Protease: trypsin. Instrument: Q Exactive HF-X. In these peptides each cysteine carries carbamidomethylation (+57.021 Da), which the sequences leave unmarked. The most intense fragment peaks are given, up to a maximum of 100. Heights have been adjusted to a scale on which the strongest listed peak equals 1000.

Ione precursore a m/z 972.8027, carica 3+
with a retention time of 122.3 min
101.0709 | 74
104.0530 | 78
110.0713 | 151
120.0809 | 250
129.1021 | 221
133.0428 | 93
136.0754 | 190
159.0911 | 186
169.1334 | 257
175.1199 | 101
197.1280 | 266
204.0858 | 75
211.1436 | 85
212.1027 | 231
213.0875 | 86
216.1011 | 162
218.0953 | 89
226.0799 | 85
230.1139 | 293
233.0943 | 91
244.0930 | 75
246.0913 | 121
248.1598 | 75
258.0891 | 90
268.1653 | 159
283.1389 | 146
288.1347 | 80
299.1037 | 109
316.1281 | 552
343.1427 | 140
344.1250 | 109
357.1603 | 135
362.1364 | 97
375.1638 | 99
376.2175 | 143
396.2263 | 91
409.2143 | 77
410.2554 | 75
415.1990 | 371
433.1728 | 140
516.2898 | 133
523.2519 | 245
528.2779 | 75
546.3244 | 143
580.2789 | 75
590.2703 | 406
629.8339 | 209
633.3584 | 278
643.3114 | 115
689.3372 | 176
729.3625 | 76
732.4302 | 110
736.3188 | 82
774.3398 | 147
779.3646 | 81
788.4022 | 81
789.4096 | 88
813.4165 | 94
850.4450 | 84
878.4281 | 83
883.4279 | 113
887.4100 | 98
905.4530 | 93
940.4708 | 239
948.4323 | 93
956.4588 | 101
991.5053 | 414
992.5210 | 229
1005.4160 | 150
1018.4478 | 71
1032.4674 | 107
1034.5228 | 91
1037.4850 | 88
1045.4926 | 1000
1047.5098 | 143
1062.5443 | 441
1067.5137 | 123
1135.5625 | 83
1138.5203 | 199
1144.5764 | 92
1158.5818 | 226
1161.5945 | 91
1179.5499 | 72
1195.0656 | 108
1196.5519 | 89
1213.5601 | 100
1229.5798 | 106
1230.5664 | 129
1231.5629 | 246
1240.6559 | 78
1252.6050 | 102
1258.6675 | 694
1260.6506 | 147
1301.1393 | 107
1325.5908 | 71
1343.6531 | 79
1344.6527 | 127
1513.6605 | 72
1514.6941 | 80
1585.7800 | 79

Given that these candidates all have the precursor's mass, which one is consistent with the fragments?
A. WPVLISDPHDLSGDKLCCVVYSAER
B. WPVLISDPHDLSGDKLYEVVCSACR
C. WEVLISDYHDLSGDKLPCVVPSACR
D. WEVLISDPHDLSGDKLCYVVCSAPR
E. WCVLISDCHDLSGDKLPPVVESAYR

Answer: C
b and y ions with a match: 2 for A, 1 for B, 15 for C, 12 for D and 4 for E.

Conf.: very high
Ions assigned: y1+ (175.1199), y5+ (590.2703), y6+ (689.3372), y7+ (788.4022), y8+ (948.4323), y9+ (1045.4926), y9++ (523.2519), y10+ (1158.5818), y18++ (1037.4850), y20++ (1138.5203), y21++ (1195.0656), y23++ (1301.1393), b2+ (316.1281), b3+ (415.1990), b4+ (528.2779), y16-H2O++ (878.4281), a2+ (288.1347), int PCV (357.1603), Imm-H (110.0713), Imm-C(cam) (133.0428), Imm-Y (136.0754), Imm-W (159.0911)
Likely interfering peptide: MTEAPLMCAYCVTEPVAGSDVSGIQTK, 3+, precursor 972.44. Ions: b2+ (233.0943), y2+ (248.1598), b3+ (362.1364), y3+ (376.2175), b4+ (433.1728), y5+ (546.3244), y6+ (633.3584), b6+ (643.3114), y10+ (991.5053), b9+ (1005.4160), y11+ (1062.5443), y13+ (1258.6675)